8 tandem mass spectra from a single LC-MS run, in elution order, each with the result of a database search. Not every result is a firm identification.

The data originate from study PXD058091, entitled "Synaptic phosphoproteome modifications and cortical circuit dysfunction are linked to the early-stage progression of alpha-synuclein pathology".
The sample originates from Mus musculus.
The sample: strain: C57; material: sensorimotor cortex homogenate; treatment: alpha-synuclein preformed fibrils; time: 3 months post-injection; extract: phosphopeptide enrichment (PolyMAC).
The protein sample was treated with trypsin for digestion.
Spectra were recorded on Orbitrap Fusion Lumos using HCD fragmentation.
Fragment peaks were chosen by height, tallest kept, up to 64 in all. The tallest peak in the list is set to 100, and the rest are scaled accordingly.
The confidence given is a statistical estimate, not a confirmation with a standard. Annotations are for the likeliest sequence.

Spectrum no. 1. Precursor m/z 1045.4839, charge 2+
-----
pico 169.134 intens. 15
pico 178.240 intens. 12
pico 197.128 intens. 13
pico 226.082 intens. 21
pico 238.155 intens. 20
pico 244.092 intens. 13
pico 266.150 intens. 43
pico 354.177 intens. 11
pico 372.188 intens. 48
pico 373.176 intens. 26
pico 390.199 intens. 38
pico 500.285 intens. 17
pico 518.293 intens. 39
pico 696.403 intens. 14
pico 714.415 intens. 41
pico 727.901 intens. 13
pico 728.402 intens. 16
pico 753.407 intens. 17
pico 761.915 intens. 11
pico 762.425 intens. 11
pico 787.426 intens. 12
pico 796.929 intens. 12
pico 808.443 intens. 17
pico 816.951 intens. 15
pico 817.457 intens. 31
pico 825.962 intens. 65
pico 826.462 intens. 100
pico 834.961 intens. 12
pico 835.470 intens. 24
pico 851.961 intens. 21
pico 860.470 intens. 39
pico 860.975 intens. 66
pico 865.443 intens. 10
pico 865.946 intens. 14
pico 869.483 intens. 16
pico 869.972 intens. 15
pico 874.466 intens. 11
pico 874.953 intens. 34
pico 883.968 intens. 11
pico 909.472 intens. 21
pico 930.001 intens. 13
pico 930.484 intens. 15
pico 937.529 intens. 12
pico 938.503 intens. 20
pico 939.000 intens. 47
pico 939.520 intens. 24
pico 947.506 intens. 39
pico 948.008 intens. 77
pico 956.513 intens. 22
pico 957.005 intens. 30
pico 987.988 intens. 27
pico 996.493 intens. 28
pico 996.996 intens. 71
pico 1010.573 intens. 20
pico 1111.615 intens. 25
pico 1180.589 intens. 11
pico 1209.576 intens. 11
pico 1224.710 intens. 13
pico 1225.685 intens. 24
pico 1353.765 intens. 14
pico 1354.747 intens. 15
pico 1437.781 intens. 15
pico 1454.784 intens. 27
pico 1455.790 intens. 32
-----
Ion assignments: {"390.199": "y3 +QDK", "518.293": "y4 +K", "714.415": "y6 +PV", "874.953": "y15^2", "372.188": "y3-H2O", "373.176": "y3-NH3", "500.285": "y4-H2O", "696.403": "y6-H2O", "1010.573": "y9-H3PO4", "1111.615": "y10-H3PO4", "1224.710": "y11-H3PO4", "727.901": "y13-H3PO4^2", "825.962": "y15-H3PO4^2", "865.946": "y15-H2O^2", "244.092": "b3-H3PO4", "996.493": "precursor-H3PO4^2", "728.402": "y13-H3PO4^2 13C", "826.462": "y15-H3PO4^2 13C"}
Peptide: SSS[Phospho]PVTELTARS[Phospho]PVKQDK
Estimated confidence: 55%
Runners-up: SS[Phospho]SPVTELTARS[Phospho]PVKQDK - 20%; S[Phospho]SSPVTELTARS[Phospho]PVKQDK - 20%
Same sequence; the site is what is uncertain.

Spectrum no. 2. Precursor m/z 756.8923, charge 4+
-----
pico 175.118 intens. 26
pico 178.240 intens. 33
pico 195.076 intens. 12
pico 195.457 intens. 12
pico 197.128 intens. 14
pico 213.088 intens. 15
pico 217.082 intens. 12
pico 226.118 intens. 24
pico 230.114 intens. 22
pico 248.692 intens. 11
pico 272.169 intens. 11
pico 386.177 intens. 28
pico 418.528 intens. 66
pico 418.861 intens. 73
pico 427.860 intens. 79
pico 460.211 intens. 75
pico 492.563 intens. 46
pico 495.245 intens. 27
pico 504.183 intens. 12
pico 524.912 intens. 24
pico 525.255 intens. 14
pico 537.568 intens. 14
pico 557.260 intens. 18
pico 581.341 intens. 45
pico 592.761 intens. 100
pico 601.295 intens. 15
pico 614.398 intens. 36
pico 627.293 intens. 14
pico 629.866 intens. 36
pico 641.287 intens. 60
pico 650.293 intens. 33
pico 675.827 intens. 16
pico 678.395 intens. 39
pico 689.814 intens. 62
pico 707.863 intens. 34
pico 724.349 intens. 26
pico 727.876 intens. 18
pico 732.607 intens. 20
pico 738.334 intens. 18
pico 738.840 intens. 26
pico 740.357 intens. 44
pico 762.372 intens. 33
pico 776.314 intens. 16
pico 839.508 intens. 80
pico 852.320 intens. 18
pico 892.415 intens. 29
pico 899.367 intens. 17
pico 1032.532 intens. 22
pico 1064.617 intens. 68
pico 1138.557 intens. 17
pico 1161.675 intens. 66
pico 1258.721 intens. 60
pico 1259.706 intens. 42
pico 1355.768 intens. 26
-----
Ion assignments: {"175.118": "y1 +R", "614.398": "y5", "839.508": "y7 +PQ", "1064.617": "y9 +PQ", "1161.675": "y10 +P", "581.341": "y10^2", "1258.721": "y11 +P", "629.866": "y11^2", "1355.768": "y12 +P", "678.395": "y12^2", "592.761": "b10^2", "641.287": "b11^2 +P", "427.860": "b11^3", "689.814": "b12^2 +P", "460.211": "b12^3", "738.334": "b13^2 +P", "492.563": "b13^3", "524.912": "b14^3 +P", "557.260": "b15^3 +P", "892.415": "b8-H3PO4", "495.245": "b9-H3PO4^2", "226.118": "int. PQ", "738.840": "b13^2 13C"}
Peptide: VISHDRDS[Phospho]PPPPPPPPPPPQPQPTLKR
Estimated confidence: 75%
Runners-up: VIS[Phospho]HDRDSPPPPPPPPPPPQPQPTLKR - 25%
Same sequence; the site is what is uncertain.

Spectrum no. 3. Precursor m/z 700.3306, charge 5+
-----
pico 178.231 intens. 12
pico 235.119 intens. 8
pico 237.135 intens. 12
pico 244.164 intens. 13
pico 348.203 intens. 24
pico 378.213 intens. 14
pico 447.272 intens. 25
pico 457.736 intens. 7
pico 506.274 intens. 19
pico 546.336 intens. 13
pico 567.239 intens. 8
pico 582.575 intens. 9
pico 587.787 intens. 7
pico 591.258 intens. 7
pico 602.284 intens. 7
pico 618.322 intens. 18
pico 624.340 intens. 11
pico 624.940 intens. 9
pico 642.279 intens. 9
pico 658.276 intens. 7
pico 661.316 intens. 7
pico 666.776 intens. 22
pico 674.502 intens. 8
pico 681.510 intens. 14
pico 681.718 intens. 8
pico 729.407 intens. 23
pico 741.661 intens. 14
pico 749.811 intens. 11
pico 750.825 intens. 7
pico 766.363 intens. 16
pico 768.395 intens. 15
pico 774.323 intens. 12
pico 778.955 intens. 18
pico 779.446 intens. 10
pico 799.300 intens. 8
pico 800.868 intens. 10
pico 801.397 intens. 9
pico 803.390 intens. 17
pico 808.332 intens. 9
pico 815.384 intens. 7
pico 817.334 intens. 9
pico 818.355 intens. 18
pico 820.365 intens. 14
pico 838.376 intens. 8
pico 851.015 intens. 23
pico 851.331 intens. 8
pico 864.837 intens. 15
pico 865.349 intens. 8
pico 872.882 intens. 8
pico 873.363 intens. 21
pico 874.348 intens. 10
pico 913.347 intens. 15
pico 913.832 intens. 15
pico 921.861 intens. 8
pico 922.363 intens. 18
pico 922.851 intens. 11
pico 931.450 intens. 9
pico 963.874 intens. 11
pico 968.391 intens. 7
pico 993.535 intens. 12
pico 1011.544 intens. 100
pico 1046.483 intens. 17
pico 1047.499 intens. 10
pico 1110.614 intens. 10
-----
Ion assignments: {"244.164": "y2 +PK", "1011.544": "y9", "506.274": "y9^2", "1110.614": "y10 +V", "624.340": "y11^2 +H", "729.407": "y13^2 +PI", "778.955": "y14^2 +V", "864.837": "b14^2", "921.861": "b15^2 +N", "993.535": "y9-H2O", "666.776": "b11-H3PO4^2", "799.300": "b13-NH3^2", "913.347": "b15-NH3^2", "348.203": "int. PIH", "447.272": "int. VPIH", "922.363": "b15^2 13C"}
Peptide: QMSDRRENDMS[Phospho]PSNNVVPIHVPPTTENKPK
Estimated confidence: 75%
Runners-up: QMS[Phospho]DRRENDMSPSNNVVPIHVPPTTENKPK - 10%
Same sequence; the site is what is uncertain.

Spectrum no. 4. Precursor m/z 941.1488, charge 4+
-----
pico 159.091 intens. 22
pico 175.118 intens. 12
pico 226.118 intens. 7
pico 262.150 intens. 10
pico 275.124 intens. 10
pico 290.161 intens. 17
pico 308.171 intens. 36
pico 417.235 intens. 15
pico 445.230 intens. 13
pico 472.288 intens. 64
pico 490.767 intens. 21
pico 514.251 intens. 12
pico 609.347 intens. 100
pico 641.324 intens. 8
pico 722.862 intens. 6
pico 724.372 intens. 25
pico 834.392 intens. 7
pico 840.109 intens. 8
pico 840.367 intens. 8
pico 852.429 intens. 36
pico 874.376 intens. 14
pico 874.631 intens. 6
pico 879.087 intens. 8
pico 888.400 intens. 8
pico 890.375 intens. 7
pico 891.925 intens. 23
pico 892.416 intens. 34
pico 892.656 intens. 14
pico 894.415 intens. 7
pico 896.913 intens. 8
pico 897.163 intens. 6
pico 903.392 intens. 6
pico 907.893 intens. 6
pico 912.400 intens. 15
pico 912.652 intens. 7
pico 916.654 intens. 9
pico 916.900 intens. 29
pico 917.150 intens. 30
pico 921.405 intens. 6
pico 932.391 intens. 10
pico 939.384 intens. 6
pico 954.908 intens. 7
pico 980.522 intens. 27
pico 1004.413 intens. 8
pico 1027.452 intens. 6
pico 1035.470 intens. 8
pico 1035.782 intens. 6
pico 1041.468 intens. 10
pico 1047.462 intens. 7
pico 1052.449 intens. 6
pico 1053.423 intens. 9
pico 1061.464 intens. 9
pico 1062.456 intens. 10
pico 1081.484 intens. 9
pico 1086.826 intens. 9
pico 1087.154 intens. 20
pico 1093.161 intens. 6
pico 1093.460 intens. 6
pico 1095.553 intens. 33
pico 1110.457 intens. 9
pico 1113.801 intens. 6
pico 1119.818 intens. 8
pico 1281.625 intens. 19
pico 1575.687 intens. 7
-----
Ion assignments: {"175.118": "y1 +R", "262.150": "y2 +S", "472.288": "y4 +PI", "609.347": "y5 +H", "724.372": "y6 +D", "852.429": "y7 +Q", "980.522": "y8 +K", "490.767": "y8^2", "1095.553": "y9 +D", "1281.625": "y10 +W", "641.324": "y10^2", "308.171": "b3 +IGH", "445.230": "b4 +H", "290.161": "b3-H2O", "514.251": "b5-H2O", "932.391": "b9-H3PO4", "1053.423": "b19-H3PO4^2", "1110.457": "b20-H3PO4^2", "417.235": "a4", "916.654": "precursor-H3PO4^4", "275.124": "int. HH", "159.091": "imm W", "916.900": "precursor-H3PO4^4 13C", "917.150": "precursor-H3PO4^4 13C2"}
Peptide: IGHHSTS[Phospho]DDSSAYRS[Phospho]VDEVNYWDKQDHPISR
Estimated confidence: 15%
Runners-up: IGHHSTS[Phospho]DDS[Phospho]SAYRSVDEVNYWDKQDHPISR - 10%; IGHHSTS[Phospho]DDSS[Phospho]AYRSVDEVNYWDKQDHPISR - 10%; IGHHSTSDDS[Phospho]SAYRS[Phospho]VDEVNYWDKQDHPISR - 5%
Same sequence; the site is what is uncertain.

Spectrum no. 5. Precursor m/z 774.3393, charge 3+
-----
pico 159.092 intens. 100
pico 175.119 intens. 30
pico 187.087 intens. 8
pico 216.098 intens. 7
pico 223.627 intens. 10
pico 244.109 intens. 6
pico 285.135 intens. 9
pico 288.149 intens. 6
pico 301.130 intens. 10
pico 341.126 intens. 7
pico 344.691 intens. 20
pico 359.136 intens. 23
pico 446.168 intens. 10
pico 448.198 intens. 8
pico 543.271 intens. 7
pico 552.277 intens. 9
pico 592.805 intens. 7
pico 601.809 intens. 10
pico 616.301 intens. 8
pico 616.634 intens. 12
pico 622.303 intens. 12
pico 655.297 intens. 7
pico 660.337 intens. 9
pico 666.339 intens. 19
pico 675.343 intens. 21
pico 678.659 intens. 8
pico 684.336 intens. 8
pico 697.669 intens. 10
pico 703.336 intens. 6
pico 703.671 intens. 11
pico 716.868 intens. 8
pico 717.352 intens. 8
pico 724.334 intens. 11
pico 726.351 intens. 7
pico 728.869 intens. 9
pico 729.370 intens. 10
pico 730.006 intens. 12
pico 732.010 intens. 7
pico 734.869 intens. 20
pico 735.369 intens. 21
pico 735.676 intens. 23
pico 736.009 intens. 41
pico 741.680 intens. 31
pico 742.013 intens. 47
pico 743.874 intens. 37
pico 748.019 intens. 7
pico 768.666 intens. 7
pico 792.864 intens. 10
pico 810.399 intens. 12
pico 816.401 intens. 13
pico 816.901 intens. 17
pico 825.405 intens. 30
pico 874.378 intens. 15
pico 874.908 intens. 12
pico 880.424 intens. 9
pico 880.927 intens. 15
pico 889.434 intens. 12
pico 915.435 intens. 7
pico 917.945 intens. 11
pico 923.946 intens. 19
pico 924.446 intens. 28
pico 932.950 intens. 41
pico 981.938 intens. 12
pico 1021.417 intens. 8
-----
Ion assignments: {"175.119": "y1 +R", "223.627": "y3^2 +RD", "288.149": "y4^2 +E", "344.691": "y5^2 +I", "724.334": "y12^2", "792.864": "y13^2 +H", "981.938": "y16^2 +SQY", "359.136": "b3 +DGW", "446.168": "b4 +S", "1021.417": "b8", "552.277": "y10-H3PO4^2", "601.809": "y11-H3PO4^2", "675.343": "y12-H3PO4^2", "743.874": "y13-H3PO4^2", "825.405": "y14-H3PO4^2", "889.434": "y15-H3PO4^2", "932.950": "y16-H3PO4^2", "341.126": "b3-H2O", "741.680": "precursor-H3PO4^3", "768.666": "precursor-NH3^3", "216.098": "int. SQ", "244.109": "int. GW", "285.135": "int. HF", "301.130": "int. YH", "448.198": "int. YHF", "159.092": "imm W", "742.013": "precursor-H3PO4^3 13C"}
Peptide: DGWSQYHFVAS[Phospho]SSTIERDR
Estimated confidence: 30%
Runners-up: DGWSQYHFVASS[Phospho]STIERDR - 25%; DGWSQYHFVASSS[Phospho]TIERDR - 25%; DGWSQYHFVASSST[Phospho]IERDR - 15%
Same sequence; the site is what is uncertain.

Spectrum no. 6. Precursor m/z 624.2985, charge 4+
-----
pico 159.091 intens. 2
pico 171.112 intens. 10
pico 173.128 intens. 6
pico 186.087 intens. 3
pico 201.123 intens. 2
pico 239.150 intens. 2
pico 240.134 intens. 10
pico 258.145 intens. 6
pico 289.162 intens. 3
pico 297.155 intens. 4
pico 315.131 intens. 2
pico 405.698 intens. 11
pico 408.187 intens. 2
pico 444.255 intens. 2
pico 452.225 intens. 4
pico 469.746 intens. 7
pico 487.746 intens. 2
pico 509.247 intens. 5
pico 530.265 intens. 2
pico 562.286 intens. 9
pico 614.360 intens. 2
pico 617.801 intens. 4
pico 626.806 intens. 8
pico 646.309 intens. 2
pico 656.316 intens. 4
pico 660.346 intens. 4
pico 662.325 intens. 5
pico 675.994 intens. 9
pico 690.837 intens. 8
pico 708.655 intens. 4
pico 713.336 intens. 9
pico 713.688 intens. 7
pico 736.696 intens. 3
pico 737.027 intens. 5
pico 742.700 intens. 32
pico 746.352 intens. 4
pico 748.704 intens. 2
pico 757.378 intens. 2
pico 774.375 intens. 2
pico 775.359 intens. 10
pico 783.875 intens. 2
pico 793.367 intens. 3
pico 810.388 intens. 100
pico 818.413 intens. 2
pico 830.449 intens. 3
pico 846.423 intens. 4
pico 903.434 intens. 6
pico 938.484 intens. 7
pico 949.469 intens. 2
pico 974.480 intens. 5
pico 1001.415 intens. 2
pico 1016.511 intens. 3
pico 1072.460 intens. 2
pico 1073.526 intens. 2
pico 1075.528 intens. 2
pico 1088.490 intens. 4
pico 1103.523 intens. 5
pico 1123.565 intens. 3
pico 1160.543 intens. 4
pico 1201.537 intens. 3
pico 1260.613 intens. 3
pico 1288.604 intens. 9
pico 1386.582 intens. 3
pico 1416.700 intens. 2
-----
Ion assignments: {"289.162": "y3 +GGR", "452.225": "y4 +Y", "509.247": "y5 +G", "656.316": "y6 +F", "713.336": "y7 +G", "810.388": "y8 +P", "405.698": "y8^2", "938.484": "y9 +K", "469.746": "y9^2", "1123.565": "y11 +GQ", "562.286": "y11^2", "626.806": "y12^2 +E", "662.325": "y13^2 +A", "690.837": "y14^2 +G", "783.875": "y15^2 +W", "708.655": "y19^3", "746.352": "y20^3 +L", "775.359": "y21^3 +S", "171.112": "b2 +GL", "258.145": "b3 +S", "614.360": "b6 +LSR", "793.367": "y8-NH3", "617.801": "y12-H2O^2", "240.134": "b3-H2O", "830.449": "b8-H3PO4", "173.128": "int. LS-CO", "186.087": "int. GQ", "201.123": "int. LS", "315.131": "int. EGQ", "444.255": "int. SLSR", "159.091": "imm W"}
Peptide: GLSLSRFS[Phospho]WGAEGQKPGFGYGGR
Estimated confidence: 85%
Runners-up: GLSLS[Phospho]RFSWGAEGQKPGFGYGGR - 10%
Same sequence; the site is what is uncertain.
Order not shown by the fragments: G1-L2, S5-R6, F7-S8, G13-Q14, G21-R23

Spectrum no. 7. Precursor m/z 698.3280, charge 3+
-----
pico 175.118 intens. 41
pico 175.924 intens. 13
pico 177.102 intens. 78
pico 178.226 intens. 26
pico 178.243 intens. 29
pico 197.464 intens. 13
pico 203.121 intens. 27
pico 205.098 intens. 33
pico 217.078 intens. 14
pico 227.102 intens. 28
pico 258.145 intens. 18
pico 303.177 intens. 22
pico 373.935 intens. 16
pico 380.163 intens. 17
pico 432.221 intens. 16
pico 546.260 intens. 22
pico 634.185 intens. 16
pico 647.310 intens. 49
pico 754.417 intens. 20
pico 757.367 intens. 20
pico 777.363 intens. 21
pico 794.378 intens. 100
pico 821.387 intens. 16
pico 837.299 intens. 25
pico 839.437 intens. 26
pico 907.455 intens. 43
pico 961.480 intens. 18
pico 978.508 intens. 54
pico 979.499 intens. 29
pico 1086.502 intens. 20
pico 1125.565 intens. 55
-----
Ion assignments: {"175.118": "y1 +R", "303.177": "y2 +Q", "432.221": "y3 +E", "647.310": "y5 +NT", "794.378": "y6 +F", "907.455": "y7 +L", "978.508": "y8 +A", "1125.565": "y9 +F", "205.098": "b2 +GF", "961.480": "y8-NH3", "177.102": "a2"}
Peptide: GFMS[Phospho]SKHIFALFNTEQR
Estimated confidence: 55%
Runners-up: GFMSS[Phospho]KHIFALFNTEQR - 45%
Same sequence; the site is what is uncertain.

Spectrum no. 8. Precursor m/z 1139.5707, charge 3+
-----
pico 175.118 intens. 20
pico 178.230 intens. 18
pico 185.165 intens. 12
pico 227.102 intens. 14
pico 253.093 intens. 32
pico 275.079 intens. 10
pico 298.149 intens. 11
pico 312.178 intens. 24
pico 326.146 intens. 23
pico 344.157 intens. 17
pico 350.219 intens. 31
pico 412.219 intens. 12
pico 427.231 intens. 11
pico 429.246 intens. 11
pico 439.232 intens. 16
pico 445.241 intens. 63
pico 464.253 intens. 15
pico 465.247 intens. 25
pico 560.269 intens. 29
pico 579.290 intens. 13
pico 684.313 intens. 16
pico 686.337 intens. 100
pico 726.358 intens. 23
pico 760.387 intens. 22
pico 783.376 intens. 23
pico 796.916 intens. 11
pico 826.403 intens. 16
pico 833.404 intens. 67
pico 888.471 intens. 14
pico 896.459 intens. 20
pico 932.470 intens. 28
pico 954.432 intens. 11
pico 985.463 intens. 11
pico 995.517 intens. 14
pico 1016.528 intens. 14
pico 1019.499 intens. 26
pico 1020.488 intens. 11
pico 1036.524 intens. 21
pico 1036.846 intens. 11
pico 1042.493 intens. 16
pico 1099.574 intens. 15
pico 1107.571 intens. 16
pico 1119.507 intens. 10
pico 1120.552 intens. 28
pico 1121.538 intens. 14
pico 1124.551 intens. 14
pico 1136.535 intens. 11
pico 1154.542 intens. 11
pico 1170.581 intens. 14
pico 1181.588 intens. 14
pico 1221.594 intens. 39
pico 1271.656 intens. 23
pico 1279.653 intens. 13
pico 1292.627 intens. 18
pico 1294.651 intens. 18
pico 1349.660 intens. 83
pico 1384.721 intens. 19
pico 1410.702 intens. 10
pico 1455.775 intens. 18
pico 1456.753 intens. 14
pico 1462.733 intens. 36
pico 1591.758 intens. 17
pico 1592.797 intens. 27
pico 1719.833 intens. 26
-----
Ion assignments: {"445.241": "y5", "560.269": "y6 +D", "760.387": "y8 +TV", "888.471": "y9 +K", "1016.528": "y10 +Q", "350.219": "b3 +VIH", "465.247": "b4 +D", "579.290": "b5 +N", "726.358": "b6 +F", "783.376": "b7 +G", "896.459": "b8 +I", "995.517": "b9 +V", "1124.551": "b10 +E", "1181.588": "b11 +G", "932.470": "b17^2", "427.231": "y5-H2O", "1099.574": "y11-H3PO4", "1271.656": "y13-H3PO4", "1384.721": "y14-H3PO4", "1455.775": "y15-H3PO4", "796.916": "y16-H3PO4^2", "1410.702": "y27-H2O^2", "185.165": "a2", "439.232": "int. TTVH"}
Peptide: VIHDNFGIVEGLMTTVHAITAT[Phospho]QKTVDGPSGK
Estimated confidence: 80%
Runners-up: VIHDNFGIVEGLMTTVHAIT[Phospho]ATQKTVDGPSGK - 20%
Same sequence; the site is what is uncertain.